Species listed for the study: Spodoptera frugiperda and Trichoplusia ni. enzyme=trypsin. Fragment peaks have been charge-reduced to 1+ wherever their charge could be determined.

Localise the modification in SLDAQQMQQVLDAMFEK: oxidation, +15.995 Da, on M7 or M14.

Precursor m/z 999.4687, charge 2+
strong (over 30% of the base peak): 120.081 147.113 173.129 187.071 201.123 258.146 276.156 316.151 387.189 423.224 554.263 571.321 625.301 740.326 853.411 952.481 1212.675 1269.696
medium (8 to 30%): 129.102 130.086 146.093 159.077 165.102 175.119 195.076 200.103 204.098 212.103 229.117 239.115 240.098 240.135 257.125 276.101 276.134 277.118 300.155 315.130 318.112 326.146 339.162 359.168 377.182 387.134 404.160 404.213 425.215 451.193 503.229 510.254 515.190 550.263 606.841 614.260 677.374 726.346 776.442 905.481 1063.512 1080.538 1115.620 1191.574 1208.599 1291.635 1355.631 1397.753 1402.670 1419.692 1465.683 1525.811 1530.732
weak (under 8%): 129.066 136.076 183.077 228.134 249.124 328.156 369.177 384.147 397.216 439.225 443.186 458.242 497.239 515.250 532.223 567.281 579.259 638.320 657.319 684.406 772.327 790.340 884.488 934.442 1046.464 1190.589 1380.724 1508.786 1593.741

Site = M7; peptide = SLDAQQM[Oxidation]QQVLDAMFEK. Supporting ion data: y4 at 554.263, y6 at 740.326 and y7 at 853.411. Fit: M7, not M14.

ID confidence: 0.99
Fragment annotation:
* 147.113 = y1
* 276.156 = y2
* 423.224 = y3
* 554.263 = y4
* 625.301 = y5
* 740.326 = y6
* 853.411 = y7
* 952.481 = y8
* 1080.538 = y9
* 1208.599 = y10
* 1355.631 = y11
* 201.123 = b2
* 316.151 = b3
* 387.189 = b4
* 515.250 = b5
* 790.340 = b7
* 1046.464 = b9
* 129.102 = y1-18
* 130.086 = y1-17
* 258.146 = y2-18
* 1063.512 = y9-17
* 1190.589 = y10-18
* 1191.574 = y10-17
* 1291.635 = y11-64
* 1419.692 = y12-64
* 1465.683 = y12-18
* 1593.741 = y13-18
* 369.177 = b4-18
* 497.239 = b5-18
* 726.346 = b7-64
* 772.327 = b7-18
* 173.129 = a2
* 159.077 = int DA-28
* 187.071 = int DA
* 200.103 = int AQ
* 228.134 = int QV
* 229.117 = int LD
* 249.124 = int FE-28
* 257.125 = int QQ
* 276.101 = int QM[Oxidation]
* 277.118 = int FE
* 300.155 = int LDA
* 315.130 = int DAQ
* 318.112 = int DAM
* 404.160 = int QQM[Oxidation]
* 443.186 = int DAQQ
* 503.229 = int M[Oxidation]QQV
* 120.081 = imm(F)